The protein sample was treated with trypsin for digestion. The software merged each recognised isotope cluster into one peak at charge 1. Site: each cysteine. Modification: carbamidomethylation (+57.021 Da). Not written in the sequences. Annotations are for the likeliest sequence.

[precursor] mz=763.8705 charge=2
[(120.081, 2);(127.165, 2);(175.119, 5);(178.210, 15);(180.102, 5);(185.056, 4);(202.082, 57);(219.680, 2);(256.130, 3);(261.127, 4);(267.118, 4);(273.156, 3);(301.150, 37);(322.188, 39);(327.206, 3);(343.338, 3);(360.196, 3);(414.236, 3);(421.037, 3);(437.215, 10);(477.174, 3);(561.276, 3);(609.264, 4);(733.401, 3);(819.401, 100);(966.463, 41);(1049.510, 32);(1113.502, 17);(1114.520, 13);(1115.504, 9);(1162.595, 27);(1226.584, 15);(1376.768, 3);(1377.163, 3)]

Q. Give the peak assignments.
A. 120.081 [imm F]; 175.119 [y1]; 185.056 [b2-NH3]; 202.082 [b2]; 261.127 [int LM[Oxidation]]; 273.156 [a3]; 301.150 [b3]; 322.188 [y2]; 360.196 [int VLM[Oxidation]]; 414.236 [b4]; 437.215 [y3]; 561.276 [b5]; 609.264 [y5]; 819.401 [y7]; 966.463 [y8]; 1049.510 [y9-CH4SO]; 1113.502 [y9]; 1162.595 [y10-CH4SO]; 1226.584 [y10]

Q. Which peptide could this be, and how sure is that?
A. SNVLM[Oxidation]FPLGDDFR (confidence 0.99)

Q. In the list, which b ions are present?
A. b2, b3, b4 and b5.

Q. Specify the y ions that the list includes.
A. y1, y2, y3, y5, y7, y8, y9 and y10.